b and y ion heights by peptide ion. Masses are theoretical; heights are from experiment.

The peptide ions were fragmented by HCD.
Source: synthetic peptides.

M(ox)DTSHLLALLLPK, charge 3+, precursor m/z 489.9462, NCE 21
244.166|5497 = y(2)
263.070|2800 = b(2)
292.213|1600 = y(5)++
294.608|1899 = b(5)++
327.731|800 = y(6)++
351.150|6201 = b(6)++
357.250|2700 = y(3)
364.117|800 = b(3)
407.692|3300 = b(7)++
440.815|1100 = y(8)++
443.210|2199 = b(8)++
470.334|4599 = y(4)
499.752|1700 = b(9)++
552.861|4699 = y(10)++
556.294|1600 = b(10)++
583.418|4099 = y(5)
588.208|3000 = b(5)
603.384|6401 = y(11)++
654.455|9999 = y(6)
660.898|7499 = y(12)++
701.292|1999 = b(6)
767.539|5800 = y(7)
880.623|900 = y(8)
885.413|1000 = b(8)
998.498|1400 = b(9)
1111.582|1200 = b(10)

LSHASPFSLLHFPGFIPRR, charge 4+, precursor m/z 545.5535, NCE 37
175.119|3798 = y(1)
201.123|1200 = b(2)
338.182|1400 = b(3)
373.227|400 = y(6)++
376.214|3300 = y(9)+++
409.219|800 = b(4)
413.908|400 = y(10)+++
421.753|9999 = y(7)++
428.273|2300 = y(3)
480.614|500 = y(12)+++
495.288|7900 = y(8)++
496.251|2199 = b(5)
529.637|400 = y(13)+++
561.988|2099 = y(14)+++
563.817|7099 = y(9)++
620.359|4799 = y(10)++
676.901|1400 = y(11)++
720.417|4199 = y(12)++
740.373|1000 = b(7)
745.447|600 = y(6)
746.391|400 = b(14)++
793.951|3000 = y(13)++
827.405|1200 = b(8)
842.500|7900 = y(7)
885.994|500 = y(15)++
921.512|500 = y(16)++
940.489|900 = b(9)
989.568|1200 = y(8)
1053.573|800 = b(10)
1126.627|300 = y(9)

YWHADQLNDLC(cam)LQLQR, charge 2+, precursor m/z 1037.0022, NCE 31
175.119|1200 = y(1)
303.178|1100 = y(2)
350.150|200 = b(2)
416.262|1100 = y(3)
487.209|6201 = b(3)
544.320|1200 = y(4)
558.246|1100 = b(4)
657.404|1000 = y(5)
673.273|1500 = b(5)
801.331|1200 = b(6)
817.435|1600 = y(6)
862.431|9999 = y(14)++
914.416|1100 = b(7)
930.519|2900 = y(7)
955.471|1600 = y(15)++
1045.546|1600 = y(8)
1143.485|400 = b(9)
1159.589|4299 = y(9)
1256.569|400 = b(10)
1272.673|2099 = y(10)
1400.731|1600 = y(11)
1515.758|3100 = y(12)
1586.796|2500 = y(13)
1723.854|400 = y(14)

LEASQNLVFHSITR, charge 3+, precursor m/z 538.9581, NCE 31
175.119|500 = y(1)
243.134|5297 = b(2)
276.167|400 = y(2)
307.174|500 = y(5)++
314.171|500 = b(3)
380.709|500 = y(6)++
389.251|400 = y(3)
430.243|600 = y(7)++
476.283|2199 = y(4)
486.785|400 = y(8)++
543.806|1500 = y(9)++
607.836|1200 = y(10)++
613.342|3200 = y(5)
643.305|400 = b(6)
651.352|3999 = y(11)++
686.870|9999 = y(12)++
751.392|3401 = y(13)++
756.389|200 = b(7)
760.410|6601 = y(6)
859.478|4699 = y(7)
972.562|1500 = y(8)
1086.605|1800 = y(9)
1214.664|100 = y(10)

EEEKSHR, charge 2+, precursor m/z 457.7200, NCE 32
175.119|5200 = y(1)
259.092|1800 = b(2)
264.156|1600 = y(4)++
312.178|2800 = y(2)
328.677|1500 = y(5)++
388.135|100 = b(3)
393.199|800 = y(6)++
399.210|9999 = y(3)
527.305|5200 = y(4)
656.347|5898 = y(5)
740.321|600 = b(6)
785.390|600 = y(6)

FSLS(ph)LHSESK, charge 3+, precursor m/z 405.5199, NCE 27
147.113|6000 = y(1)
234.145|9999 = y(2)
235.108|1899 = b(2)
294.143|1500 = y(5)++
350.685|1800 = y(6)++
363.187|1200 = y(3)
434.184|1400 = y(7)++
450.219|6601 = y(4)
534.242|3401 = y(9)++
587.278|7099 = y(5)
700.362|4099 = y(6)
867.361|1899 = y(7)

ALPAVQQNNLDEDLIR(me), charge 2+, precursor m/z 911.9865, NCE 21
189.135|200 = y(1)
353.218|300 = b(4)
452.287|700 = b(5)
580.345|300 = b(6)
659.372|100 = y(5)
686.347|200 = y(11)++
708.404|300 = b(7)
735.881|200 = y(12)++
774.399|200 = y(6)
819.926|9999 = y(14)++
822.447|100 = b(8)
887.483|100 = y(7)
1001.526|300 = y(8)
1049.574|200 = b(10)
1115.569|500 = y(9)
1243.628|500 = y(10)
1371.686|800 = y(11)
1470.755|200 = y(12)

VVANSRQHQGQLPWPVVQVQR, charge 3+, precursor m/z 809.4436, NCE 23
175.119|200 = y(1)
199.144|300 = b(2)
303.178|100 = y(2)
402.246|100 = y(3)
413.251|600 = y(7)++
446.741|200 = b(8)++
510.770|900 = b(9)++
530.305|300 = y(4)
539.281|400 = b(10)++
554.817|1999 = y(9)++
603.310|4399 = b(11)++
611.359|500 = y(10)++
627.357|100 = b(6)
629.373|300 = y(5)
659.852|9999 = b(12)++
708.379|500 = b(13)++
728.441|200 = y(6)
755.416|200 = b(7)
767.928|200 = y(13)++
801.418|3401 = b(14)++
825.494|4599 = y(7)
836.458|200 = y(14)++
849.945|100 = b(15)++
892.475|600 = b(8)
899.479|300 = b(16)++
949.013|200 = b(17)++
1011.573|500 = y(8)
1013.042|200 = b(18)++
1022.053|100 = y(17)++
1079.075|300 = y(18)++
1108.626|5497 = y(9)
1114.593|700 = y(19)++
1205.613|300 = b(11)
1221.710|500 = y(10)
1318.698|1300 = b(12)
1406.790|300 = y(12)

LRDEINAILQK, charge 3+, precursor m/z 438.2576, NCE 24
147.113|1700 = y(1)
194.631|200 = y(3)++
251.173|900 = y(4)++
257.635|900 = b(4)++
270.192|300 = b(2)
275.171|1200 = y(2)
286.692|500 = y(5)++
314.177|300 = b(5)++
343.713|800 = y(6)++
371.198|1899 = b(6)++
385.219|300 = b(3)
388.255|9999 = y(3)
406.717|1700 = b(7)++
463.259|200 = b(8)++
501.340|5800 = y(4)
514.262|9101 = b(4)
572.377|5600 = y(5)
627.346|6298 = b(5)
686.420|5600 = y(6)
741.389|3000 = b(6)
812.426|4299 = b(7)
925.510|600 = b(8)
1038.594|200 = b(9)